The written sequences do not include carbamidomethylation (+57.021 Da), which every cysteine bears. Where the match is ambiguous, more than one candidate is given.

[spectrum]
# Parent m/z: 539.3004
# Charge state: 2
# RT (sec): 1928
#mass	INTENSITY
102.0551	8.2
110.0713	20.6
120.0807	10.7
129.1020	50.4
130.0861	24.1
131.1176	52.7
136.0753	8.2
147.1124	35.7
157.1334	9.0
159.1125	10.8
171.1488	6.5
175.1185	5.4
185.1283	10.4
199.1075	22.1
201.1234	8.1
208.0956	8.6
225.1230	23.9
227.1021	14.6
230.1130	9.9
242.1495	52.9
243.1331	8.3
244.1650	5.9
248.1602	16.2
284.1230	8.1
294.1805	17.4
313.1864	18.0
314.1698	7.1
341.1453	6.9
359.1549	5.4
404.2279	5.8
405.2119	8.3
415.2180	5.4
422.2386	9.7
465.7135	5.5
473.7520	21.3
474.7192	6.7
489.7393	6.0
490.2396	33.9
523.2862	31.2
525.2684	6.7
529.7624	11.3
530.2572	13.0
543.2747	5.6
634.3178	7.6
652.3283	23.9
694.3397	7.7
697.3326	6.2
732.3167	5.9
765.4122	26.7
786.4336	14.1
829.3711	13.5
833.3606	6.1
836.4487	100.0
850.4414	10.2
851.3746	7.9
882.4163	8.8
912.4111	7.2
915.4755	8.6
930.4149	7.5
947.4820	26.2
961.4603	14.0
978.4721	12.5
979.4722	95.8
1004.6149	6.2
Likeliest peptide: LQALETQFK - 0.99
Modified residues: none
Chemical formula: C49H80N12O15
Mass error: -0.3 ppm
Matched intensity: 53%
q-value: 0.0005
From protein: Single-pass membrane and coiled-coil domain-containing protein 1 (SMCO1, Q147U7)
Location: 22-30
Taxon: Homo sapiens
Neutral mass: 1076.586 Da
Residues the ladder does not order: L1-Q2
Assignments: 102.0551 is immonium E, 120.0807 is immonium F, 129.1020 is y1-H2O, 130.0861 is y1-NH3, 147.1124 is y1, 157.1334 is int(AL-CO), 185.1283 is int(AL), 225.1230 is b2-NH3, 230.1130 is int(TQ), 242.1495 is b2, 243.1331 is int(LE), 294.1805 is y2, 313.1864 is b3, 314.1698 is int(ALE), 341.1453 is int(ETQ-H2O), 359.1549 is int(ETQ), 404.2279 is y3-H2O, 405.2119 is y3-NH3, 415.2180 is int(ALET), 422.2386 is y3, 473.7520 is y8-H2O^2, 523.2862 is y4, 634.3178 is y5-H2O, 652.3283 is y5, 765.4122 is y6, 836.4487 is y7, 947.4820 is y8-NH3

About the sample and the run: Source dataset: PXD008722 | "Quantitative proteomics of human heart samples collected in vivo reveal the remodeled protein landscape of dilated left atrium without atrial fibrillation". Sample: Homo sapiens. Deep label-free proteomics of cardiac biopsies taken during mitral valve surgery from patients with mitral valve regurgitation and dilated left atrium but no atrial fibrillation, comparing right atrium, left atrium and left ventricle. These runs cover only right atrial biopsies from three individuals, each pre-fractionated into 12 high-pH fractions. Conditions of this sample: material: right atrium biopsy; clinical group: mitral valve regurgitation; fraction: 2. The proteins were cleaved with trypsin. Instrument: Q Exactive, HCD.